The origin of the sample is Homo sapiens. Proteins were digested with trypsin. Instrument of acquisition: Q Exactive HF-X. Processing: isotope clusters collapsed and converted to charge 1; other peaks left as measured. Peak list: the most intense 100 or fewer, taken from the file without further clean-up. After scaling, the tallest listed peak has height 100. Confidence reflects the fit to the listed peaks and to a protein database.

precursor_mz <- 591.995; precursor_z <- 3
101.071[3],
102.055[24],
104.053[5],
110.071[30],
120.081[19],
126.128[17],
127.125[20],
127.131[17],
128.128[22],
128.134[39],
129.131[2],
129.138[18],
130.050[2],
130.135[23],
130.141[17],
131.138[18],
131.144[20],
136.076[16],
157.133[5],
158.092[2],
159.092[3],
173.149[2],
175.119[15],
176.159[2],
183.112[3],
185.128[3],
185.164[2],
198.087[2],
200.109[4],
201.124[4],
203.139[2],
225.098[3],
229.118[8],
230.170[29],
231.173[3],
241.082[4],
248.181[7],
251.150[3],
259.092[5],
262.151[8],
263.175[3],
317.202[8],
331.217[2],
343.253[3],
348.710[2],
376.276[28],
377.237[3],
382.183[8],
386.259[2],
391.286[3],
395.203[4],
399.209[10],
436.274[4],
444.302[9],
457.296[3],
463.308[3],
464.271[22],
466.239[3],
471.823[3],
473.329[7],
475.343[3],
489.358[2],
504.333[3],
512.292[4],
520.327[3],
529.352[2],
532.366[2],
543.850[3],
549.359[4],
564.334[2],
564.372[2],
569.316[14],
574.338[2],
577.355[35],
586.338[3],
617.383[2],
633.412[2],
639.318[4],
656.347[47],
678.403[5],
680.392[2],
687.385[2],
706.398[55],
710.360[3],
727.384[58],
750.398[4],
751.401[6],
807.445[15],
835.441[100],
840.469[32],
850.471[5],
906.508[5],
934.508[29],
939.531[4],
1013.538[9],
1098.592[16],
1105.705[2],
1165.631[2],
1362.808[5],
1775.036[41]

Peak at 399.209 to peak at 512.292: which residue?
Peak-to-peak difference 113.083; matches leucine or isoleucine (L/I), residue mass 113.084.

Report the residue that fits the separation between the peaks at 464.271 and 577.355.
For a gap of 113.084, the match is leucine or isoleucine (L/I), with residue mass 113.084.

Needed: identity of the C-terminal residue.
R = arginine.

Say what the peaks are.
[(835.441, "b5"), (727.384, "y7"), (706.398, "b4"), (656.347, "y6"), (128.134, "reporter ion"), (577.355, "b3"), (840.469, "y8"), (110.071, "immonium H"), (934.508, "b6"), (230.170, "cleaved tag"), (102.055, "immonium E"), (130.135, "reporter ion"), (128.128, "reporter ion"), (464.271, "b2"), (131.144, "reporter ion"), (127.125, "reporter ion"), (120.081, "immonium F"), (129.138, "reporter ion"), (131.138, "reporter ion"), (130.141, "reporter ion"), (127.131, "reporter ion"), (126.128, "reporter ion"), (175.119, "y1"), (807.445, "a5"), (569.316, "y5"), (399.209, "y3"), (317.202, "b1"), (229.118, "int. EV"), (382.183, "y3-NH3"), (262.151, "y2"), (678.403, "a4"), (259.092, "int. EE"), (906.508, "a6"), (157.133, "int. LA-CO"), (201.124, "int. EV-CO"), (549.359, "a3"), (395.203, "int. SGLH"), (939.531, "y9"), (200.109, "y3++"), (639.318, "y6-NH3"), (436.274, "a2"), (512.292, "y4"), (241.082, "int. EE-H2O"), (710.360, "y7-NH3"), (251.150, "int. LH"), (185.128, "int. LA"), (225.098, "int. HS"), (231.173, "cleaved tag isotope"), (129.131, "reporter ion"), (158.092, "y1-NH3")]

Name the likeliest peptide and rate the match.
* (tmt)-SFLEEVLASGLHSR - 0.99

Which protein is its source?
Vacuolar protein sorting-associated protein 45 (VPS45, Q9NRW7), residues 542 to 555.

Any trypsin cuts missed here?
None.